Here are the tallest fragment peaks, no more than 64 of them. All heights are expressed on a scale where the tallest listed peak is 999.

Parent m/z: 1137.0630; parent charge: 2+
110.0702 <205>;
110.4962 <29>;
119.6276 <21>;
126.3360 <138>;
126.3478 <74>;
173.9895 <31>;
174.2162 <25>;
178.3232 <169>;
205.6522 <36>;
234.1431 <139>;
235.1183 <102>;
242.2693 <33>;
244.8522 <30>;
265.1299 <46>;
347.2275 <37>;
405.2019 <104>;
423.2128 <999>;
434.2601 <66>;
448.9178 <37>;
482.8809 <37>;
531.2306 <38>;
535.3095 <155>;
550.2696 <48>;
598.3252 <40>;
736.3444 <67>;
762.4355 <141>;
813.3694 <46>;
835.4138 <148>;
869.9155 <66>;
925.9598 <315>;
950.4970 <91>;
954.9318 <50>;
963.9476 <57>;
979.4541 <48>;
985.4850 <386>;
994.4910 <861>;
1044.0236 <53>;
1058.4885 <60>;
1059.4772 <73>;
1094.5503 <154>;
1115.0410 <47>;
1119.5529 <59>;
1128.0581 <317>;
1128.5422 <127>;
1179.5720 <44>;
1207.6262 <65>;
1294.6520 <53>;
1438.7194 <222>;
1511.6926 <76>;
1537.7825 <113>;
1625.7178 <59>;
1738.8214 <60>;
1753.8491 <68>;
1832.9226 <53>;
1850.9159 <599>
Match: WVHPSEVGSSLGSGMGGITSISK
Certainty: 99%
Other possibilities: n/a
Modified residues: none | Elemental formula: C98H157N27O33S | Precursor error: -1.9 ppm | Intensity explained: 84% | Bonds covered: 16 of 22 | Neutral mass: 2272.111 Da
Marked peaks: 234.1431 -> y2, 347.2275 -> y3, 434.2601 -> y4, 535.3095 -> y5, 762.4355 -> y8, 950.4970 -> y10, 1094.5503 -> y12, 1207.6262 -> y13, 1294.6520 -> y14, 1438.7194 -> y16, 1537.7825 -> y17, 1753.8491 -> y19, 1850.9159 -> y20, 925.9598 -> y20 2+, 994.4910 -> y21 2+, 1044.0236 -> y22 2+, 423.2128 -> b3, 736.3444 -> b6, 835.4138 -> b7, 979.4541 -> b9, 1179.5720 -> b11, 1511.6926 -> b15, 1625.7178 -> b17, 813.3694 -> b17 2+, 1738.8214 -> b18, 869.9155 -> b18 2+, 963.9476 -> b20 2+, 1832.9226 -> y20-H2O, 985.4850 -> y21-H2O 2+, 405.2019 -> b3-H2O, 1128.0581 -> precursor-H2O 2+, 1128.5422 -> precursor-NH3 2+, 235.1183 -> HP internal, 110.0702 -> immonium H

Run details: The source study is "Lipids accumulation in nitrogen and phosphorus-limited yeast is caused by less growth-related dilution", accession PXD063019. Organisms in this study: Yarrowia lipolytica and Rhodotorula toruloides. Experimental condition: strain: IFO0880; material: cells; method: label-free data-dependent acquisition, Orbitrap Fusion Lumos. The proteins were cleaved with trypsin. The peptide ions were fragmented by HCD.